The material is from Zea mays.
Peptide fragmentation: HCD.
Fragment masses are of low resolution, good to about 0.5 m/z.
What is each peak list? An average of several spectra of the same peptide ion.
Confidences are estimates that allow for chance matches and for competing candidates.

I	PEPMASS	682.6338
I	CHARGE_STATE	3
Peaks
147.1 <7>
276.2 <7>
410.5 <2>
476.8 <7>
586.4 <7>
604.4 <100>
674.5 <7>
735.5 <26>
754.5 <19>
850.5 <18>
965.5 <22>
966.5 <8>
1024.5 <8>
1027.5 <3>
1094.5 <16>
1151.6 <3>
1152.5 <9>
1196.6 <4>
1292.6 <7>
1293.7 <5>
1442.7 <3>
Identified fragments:
ion	m/z
y_6	604.4
y_7 +M	735.5
y_8 +D	850.5
y_9 +D	965.5
y_10 +E	1094.5
y_12 +PT	1292.6
b_6	754.5
b_8^2 +PT	476.8
b_10 +ED	1196.6
b_12 +DM	1442.7
y_6-18	586.4
y_9 M+1	966.5
Possible peptides:
1. HFKPEDPTEDDMPSTSGR, strong, 90%
Formula: C85H128N24O33S
Calculated mass: 2044.8796 Da
Intensity explained: 82%
Residues the ladder does not order: H1-D6, P7-T8, P13-R18